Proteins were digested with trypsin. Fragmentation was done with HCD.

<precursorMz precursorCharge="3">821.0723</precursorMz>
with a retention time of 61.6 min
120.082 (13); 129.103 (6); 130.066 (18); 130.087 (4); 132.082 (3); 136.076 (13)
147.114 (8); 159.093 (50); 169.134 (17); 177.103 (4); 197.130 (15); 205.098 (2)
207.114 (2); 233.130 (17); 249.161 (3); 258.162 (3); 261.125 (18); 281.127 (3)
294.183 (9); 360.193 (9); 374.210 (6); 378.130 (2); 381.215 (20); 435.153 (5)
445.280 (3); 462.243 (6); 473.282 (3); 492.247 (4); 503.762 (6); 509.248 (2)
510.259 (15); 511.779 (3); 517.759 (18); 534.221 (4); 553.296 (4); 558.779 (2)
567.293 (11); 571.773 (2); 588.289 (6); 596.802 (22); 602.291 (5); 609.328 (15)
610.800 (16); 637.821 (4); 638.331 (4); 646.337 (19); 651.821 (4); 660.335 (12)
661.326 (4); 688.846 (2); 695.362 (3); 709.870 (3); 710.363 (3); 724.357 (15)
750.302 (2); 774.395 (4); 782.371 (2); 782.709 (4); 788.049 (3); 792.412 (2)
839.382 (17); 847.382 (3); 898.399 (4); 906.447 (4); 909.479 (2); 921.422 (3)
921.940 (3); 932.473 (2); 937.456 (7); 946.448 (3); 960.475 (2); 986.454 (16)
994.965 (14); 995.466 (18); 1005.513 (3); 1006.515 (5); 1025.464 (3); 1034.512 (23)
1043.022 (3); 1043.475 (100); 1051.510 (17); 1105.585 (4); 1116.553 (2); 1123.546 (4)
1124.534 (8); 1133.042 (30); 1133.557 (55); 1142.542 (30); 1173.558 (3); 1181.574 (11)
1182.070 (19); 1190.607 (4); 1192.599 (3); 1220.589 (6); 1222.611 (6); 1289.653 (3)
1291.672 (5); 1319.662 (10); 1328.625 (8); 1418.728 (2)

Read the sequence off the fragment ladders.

The precursor ion (m/z 821.0723, charge 3+) has a neutral mass of 2460.195 Da.

Series: y; read from: C-terminus; start: water plus a proton (19.018):
y1 147.114: +128.096 = K
y2 294.183: +147.069 = F
y3 381.215: +87.032 = S
y4 510.259: +129.044 = E
y5 609.328: +99.069 = V
y6 724.357: +115.029 = D
y7 839.382: +115.025 = D
y8 986.454: +147.072 = F
y9 1043.475: +57.021 = G
y10 1142.542: +99.067 = V
y11 1328.625: +186.083 = W
Subtract the last y ion from the whole peptide (MH+): 1132.58 = an unresolved gap

The b series is read from the N-terminus and starts from a proton (1.007):
b2 197.130: +196.123 = a gap that may be P + V (this step gives no order)
b3 360.193: +163.063 = Y
b4 473.282: +113.089 = L/I
b? 1005.513: +532.231 = an unresolved gap
b? 1319.662: +314.149 = a gap that may be Q + W (this step gives no order)
b? 1418.728: +99.066 = V

The complement of y 1328.625 lies 128.07 from b 1005.513: Q

Together the steps give [196.123 Da]YL[532.231 Da]QWVGFDDVESFK, with each open stretch written as its mass. L stands for leucine or isoleucine, which have the same mass.

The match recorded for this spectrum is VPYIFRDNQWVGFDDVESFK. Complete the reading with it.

VP accounts for the 196.123 gap (calc. 196.121).
FRDN accounts for the 532.231 gap (calc. 532.239).
The peptide's calculated mass is 2460.175 Da.

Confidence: secure, 99%
Peaks accounted for:
1043.475 y9
159.093 immonium W
1142.542 y10
1133.042 y18++
381.215 y3
1182.070 y19++ 13C
995.466 y16++ 13C
261.125 int(PY)
233.130 int(PY-CO)
839.382 y7
169.134 a2
1051.510 y17++
986.454 y8
197.130 b2
724.357 y6
510.259 y4
609.328 y5
994.965 y16++
120.082 immonium F
136.076 immonium Y
660.335 b10++
1181.574 y19++
567.293 b9++
1319.662 b10
294.183 y2
360.193 b3
147.114 y1
1124.534 y10-H2O
1328.625 y11
374.210 int(PYI)
129.103 y1-H2O
1291.672 a10
435.153 int(GFDD)
177.103 int(GF-CO)
492.247 y4-H2O
651.821 b10-NH3++
130.087 y1-NH3
1025.464 y9-H2O
1005.513 b8
709.870 b11++
788.049 y19+++
473.282 b4
445.280 a4
378.130 int(FDD)
1116.553 b9-NH3
792.412 int(PYIFRD)
571.773 y10++
558.779 b9-NH3++
205.098 int(GF)
1418.728 b11